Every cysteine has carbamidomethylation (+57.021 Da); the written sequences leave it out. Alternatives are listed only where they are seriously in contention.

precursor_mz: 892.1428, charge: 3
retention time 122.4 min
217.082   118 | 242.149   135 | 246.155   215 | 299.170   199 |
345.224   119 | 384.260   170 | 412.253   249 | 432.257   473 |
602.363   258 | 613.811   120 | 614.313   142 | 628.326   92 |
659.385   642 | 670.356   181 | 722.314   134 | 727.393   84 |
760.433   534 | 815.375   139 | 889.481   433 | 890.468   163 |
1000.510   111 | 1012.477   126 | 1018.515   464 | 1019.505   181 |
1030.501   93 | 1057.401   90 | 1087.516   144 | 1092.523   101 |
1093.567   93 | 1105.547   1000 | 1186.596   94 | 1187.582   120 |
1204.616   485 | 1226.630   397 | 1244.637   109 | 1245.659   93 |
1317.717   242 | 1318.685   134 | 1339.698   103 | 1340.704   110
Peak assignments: y11 (1105.547), y7 (659.385), y8 (760.433), y12 (1204.616), y4 (432.257), y10 (1018.515), y9 (889.481), b13-H2O (1226.630), y6 (602.363), b5 (412.253), y13 (1317.717), y2 (246.155), b4 (299.170), a5 (384.260), b3 (242.149), b11-H2O (1012.477), y12-NH3 (1187.582), y3 (345.224), internal SE (217.082), y10-H2O (1000.510), b14-H2O iso1 (1340.704), b13 (1244.637), b14-H2O (1339.698), y12-H2O (1186.596), b11 (1030.501), b7 (628.326), b8 (727.393)
Putative IDs: {"AAVGISEVTDSLTIIVSEETGGISVAR": 0.99}
PTMs: none | Molecular formula: C114H196N30O43 | Calculated monoisotopic mass: 2673.4073 Da | Precursor mass error: -0.3 ppm | Taxon: Bacillus atrophaeus | Neutral mass: 2673.407 Da | Residues the ladder does not order: A1-V3, S6-E7, T9-S11, L12-T13, G22-I23, A26-R27

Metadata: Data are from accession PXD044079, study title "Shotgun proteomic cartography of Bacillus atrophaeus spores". The sample analysed here came from Bacillus atrophaeus ATCC 9372. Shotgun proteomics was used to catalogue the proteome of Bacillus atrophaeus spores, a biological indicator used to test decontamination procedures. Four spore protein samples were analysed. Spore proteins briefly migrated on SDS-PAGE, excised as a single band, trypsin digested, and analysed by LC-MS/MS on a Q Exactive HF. Experimental condition: strain: ATCC 9372; material: spores; extract: SDS-PAGE single band, trypsin digest. The digest was prepared with trypsin. MS used: Q Exactive HF.